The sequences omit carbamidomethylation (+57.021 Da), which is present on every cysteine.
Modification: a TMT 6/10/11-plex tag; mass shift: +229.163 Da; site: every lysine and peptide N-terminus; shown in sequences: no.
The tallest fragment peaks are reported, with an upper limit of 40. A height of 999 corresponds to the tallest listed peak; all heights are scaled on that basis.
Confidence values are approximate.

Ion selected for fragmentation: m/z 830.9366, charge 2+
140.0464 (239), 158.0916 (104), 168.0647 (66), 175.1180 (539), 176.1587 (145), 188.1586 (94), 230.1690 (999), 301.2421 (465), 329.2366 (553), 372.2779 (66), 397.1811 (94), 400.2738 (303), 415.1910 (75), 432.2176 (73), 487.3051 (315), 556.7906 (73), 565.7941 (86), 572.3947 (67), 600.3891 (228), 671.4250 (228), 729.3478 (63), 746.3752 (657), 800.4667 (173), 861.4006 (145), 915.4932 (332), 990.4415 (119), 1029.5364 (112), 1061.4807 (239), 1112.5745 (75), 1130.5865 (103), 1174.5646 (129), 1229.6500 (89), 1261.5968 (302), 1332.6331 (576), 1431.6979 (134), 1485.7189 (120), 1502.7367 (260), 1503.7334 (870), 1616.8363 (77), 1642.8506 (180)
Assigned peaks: 175.12 y1+ +R; 432.22 y3+ +QE; 746.38 y6+ +NTV; 861.40 y7+ +D; 990.44 y8+ +E; 1061.48 y9+ +A; 1174.56 y10+ +L; 1261.60 y11+ +S; 1332.63 y12+ +A; 329.24 b1+ +V; 400.27 b2+ +A; 487.31 b3+ +S; 600.39 b4+ +L; 671.43 b5+ +A; 800.47 b6+ +E; 915.49 b7+ +D; 1029.54 b8+ +N; 1130.59 b9+ +T; 1229.65 b10+ +V; 158.09 y1-NH3+; 415.19 y3-NH3+; 729.35 y6-NH3+; 1112.57 b9-H2O+; 301.24 a1+; 372.28 a2+; 572.39 a4+; 230.17 tag ion
ID: VASLAEDNTVQER (prob. 99%)
Modifications: only the fixed ones
Elemental formula: C66[13C]4H118N19[15N]O26
Theoretical neutral mass: 1659.8631 Da
Precursor error: -2.7 ppm
Matched intensity: 75%
From protein: FAD-binding PCMH-type domain-containing protein (NEMVEDRAFT_v1g247647, A7SVJ7)
Residues: 328-340
Organism: Nematostella vectensis
Order not shown by the fragments: Q11-E12

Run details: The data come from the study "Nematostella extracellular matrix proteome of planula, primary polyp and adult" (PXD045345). Sampled organism(s): Nematostella vectensis. Sample conditions: material: decellularized mesoglea (extracellular matrix). Peptides were generated by digestion with trypsin. The mass spectrometer used for acquisition was Q Exactive.